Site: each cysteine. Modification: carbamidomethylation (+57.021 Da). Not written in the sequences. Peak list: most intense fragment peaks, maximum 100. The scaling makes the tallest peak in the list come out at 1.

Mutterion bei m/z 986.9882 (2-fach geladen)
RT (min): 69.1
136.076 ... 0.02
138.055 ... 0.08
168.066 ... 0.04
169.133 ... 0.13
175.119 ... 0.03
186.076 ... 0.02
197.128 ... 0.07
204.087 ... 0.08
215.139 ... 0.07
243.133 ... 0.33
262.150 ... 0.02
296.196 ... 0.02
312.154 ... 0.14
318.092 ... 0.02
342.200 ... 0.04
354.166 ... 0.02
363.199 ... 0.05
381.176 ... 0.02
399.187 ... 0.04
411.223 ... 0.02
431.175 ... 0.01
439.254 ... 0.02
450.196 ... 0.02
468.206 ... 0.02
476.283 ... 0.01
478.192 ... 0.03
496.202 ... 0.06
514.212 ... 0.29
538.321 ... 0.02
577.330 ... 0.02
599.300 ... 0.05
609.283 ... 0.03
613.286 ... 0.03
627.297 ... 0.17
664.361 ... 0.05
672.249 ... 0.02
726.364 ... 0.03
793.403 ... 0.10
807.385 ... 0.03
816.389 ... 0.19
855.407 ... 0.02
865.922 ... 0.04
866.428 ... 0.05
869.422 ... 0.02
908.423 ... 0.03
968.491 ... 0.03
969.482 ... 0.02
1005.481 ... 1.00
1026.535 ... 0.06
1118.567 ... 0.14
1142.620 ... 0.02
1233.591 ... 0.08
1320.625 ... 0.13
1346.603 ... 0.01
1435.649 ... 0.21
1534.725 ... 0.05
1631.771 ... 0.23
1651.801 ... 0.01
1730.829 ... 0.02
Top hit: LEVPVDSDIPDESTITSR (very strong, 99%)
Error: -0.9 ppm
Matched intensity: 85%
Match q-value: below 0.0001
Species: Nasonia vitripennis
Fragment assignments: 169.133: int(VP-CO); 175.119: y1; 197.128: int(VP); 215.139: a2; 243.133: b2; 262.150: y2; 296.196: int(VPV); 312.154: int(PVD); 318.092: int(DSD); 342.200: b3; 363.199: y3; 399.187: int(PVDS); 411.223: int(VPVD); 431.175: int(DSDI); 439.254: b4; 476.283: y4; 514.212: int(PVDSD); 538.321: b5; 577.330: y5; 627.297: int(PVDSDI); 664.361: y6; 793.403: y7; 807.385: y15-H2O++; 816.389: y15++; 855.407: b8; 865.922: y16++; 866.428: y16++ isotope; 908.423: y8; 968.491: b9; 1005.481: y9; 1118.567: y10; 1233.591: y11; 1320.625: y12; 1435.649: y13; 1534.725: y14; 1631.771: y15; 1730.829: y16

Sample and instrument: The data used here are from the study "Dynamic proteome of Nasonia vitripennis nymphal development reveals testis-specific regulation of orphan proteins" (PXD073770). Sampled organism(s): Nasonia vitripennis. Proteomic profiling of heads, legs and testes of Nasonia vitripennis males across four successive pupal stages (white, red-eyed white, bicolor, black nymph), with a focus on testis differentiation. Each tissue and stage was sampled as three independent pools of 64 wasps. Cleavage enzyme: trypsin. MS used: Q Exactive HF.